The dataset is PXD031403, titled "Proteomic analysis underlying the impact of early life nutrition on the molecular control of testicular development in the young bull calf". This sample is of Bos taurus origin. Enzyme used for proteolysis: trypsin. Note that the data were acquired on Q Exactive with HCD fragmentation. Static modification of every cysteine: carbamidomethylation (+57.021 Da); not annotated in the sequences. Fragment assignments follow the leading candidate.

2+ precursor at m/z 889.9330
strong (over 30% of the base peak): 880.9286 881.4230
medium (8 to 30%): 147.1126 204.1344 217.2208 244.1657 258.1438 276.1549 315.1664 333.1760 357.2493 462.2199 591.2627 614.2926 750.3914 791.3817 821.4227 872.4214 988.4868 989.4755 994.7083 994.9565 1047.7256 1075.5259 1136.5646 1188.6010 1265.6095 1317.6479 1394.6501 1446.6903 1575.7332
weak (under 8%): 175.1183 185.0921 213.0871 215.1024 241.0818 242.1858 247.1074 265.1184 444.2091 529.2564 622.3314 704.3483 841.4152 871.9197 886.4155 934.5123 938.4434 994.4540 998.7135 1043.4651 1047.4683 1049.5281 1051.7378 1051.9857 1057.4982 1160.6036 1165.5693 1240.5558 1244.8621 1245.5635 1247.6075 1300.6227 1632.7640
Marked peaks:
  147.1126 y1
  204.1344 y2
  315.1664 y3-18
  333.1760 y3
  444.2091 y4-18
  462.2199 y4
  529.2564 b9-18(2+)
  591.2627 y5
  614.2926 b5
  704.3483 y6
  791.3817 y7
  841.4152 b7
  880.9286 precursor-18(2+)
  881.4230 precursor-17(2+)
  938.4434 y8
  988.4868 b8
  1057.4982 b9-18
  1075.5259 b9
  1160.6036 a10
  1165.5693 y10
  1188.6010 b10
  1300.6227 b11-17
  1317.6479 b11
  1446.6903 b12
  1575.7332 b13
  1632.7640 b14
Suggested sequence: QVRDDNLFSLEEEGK
Assignment confidence: confident
Modified residues: none
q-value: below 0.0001
Residues whose order the peaks leave open: Q1-D5, N6-L7